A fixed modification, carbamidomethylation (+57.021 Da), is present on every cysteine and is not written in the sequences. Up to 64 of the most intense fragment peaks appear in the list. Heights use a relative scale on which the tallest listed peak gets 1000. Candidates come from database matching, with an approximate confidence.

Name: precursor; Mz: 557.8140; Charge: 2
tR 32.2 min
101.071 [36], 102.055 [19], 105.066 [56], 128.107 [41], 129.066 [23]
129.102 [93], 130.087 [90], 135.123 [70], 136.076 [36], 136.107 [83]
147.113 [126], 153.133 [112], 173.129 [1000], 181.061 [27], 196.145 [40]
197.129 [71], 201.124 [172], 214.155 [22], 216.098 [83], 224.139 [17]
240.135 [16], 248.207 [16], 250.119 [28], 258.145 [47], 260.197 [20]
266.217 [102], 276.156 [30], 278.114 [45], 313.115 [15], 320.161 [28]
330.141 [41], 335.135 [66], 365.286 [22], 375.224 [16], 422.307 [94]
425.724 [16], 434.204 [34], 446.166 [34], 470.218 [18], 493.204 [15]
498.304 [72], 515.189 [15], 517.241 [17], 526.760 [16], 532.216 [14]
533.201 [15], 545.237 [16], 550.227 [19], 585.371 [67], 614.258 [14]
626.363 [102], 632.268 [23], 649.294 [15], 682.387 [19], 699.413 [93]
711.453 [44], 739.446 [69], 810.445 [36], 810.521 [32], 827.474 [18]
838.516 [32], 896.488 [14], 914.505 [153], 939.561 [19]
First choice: SLSQNYGVLK[Label:13C(6)] [confident, 99%]
Molecular formula: C43[13C]6H81N13O16 | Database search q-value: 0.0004 | Protein: Peroxiredoxin-2 (Prdx2, Q61171) | Species: Mus musculus
Peak assignments:
101.071,Q immonium
135.123,y1-H2O
136.076,Y immonium
136.107,y1-NH3
153.133,y1
173.129,a2
201.124,b2
216.098,int(SQ)
248.207,y2-H2O
250.119,int(NY-CO)
266.217,y2
278.114,int(NY)
320.161,int(YGV)
330.141,int(SQN)
335.135,int(NYG)
365.286,y3
422.307,y4
434.204,int(NYGV)
493.204,int(SQNY)
585.371,y5
682.387,y6-NH3
699.413,y6
810.445,y7-NH3
827.474,y7
896.488,y8-H2O
914.505,y8

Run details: Derived from Mus musculus. The sample: treatment: germ-free. The digestion used trypsin. Fragmentation | HCD.